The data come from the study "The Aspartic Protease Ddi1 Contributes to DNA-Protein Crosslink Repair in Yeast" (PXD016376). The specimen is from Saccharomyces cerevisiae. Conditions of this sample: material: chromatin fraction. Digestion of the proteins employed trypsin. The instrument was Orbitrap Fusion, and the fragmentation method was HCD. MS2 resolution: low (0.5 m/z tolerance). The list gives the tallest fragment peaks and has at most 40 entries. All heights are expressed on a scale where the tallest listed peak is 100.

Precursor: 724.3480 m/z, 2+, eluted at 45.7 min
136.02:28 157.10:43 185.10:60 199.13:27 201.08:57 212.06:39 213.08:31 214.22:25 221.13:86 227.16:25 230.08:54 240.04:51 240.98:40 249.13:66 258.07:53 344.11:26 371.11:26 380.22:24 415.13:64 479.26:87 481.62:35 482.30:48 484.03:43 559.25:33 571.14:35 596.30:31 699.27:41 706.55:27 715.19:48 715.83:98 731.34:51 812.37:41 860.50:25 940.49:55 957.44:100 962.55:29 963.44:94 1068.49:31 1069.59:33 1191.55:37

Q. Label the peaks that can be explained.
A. y1 +R(+10) = 185.10, y3 +GE = 371.11, y5 +EA = 571.14, y6 +Q = 699.27, y7 +L = 812.37, y8 +Q = 940.49, y9 +Q = 1068.49, b2 +TF = 249.13, b3 +M = 380.22, b6-H2O = 731.34, b7-NH3 = 860.50, a2 = 221.13, prec-H2O^2 = 715.19

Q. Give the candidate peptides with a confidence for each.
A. TFMQQLQEAGER(+10) (99%)

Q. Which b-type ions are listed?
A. b2 and b3.

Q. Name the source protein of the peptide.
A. Very-long-chain 3-oxoacyl-CoA reductase (IFA38, P38286), residues 2 to 13.

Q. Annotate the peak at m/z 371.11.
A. Peak m/z 371.11 -> y3: the last 3 residues (GER), charge 1+.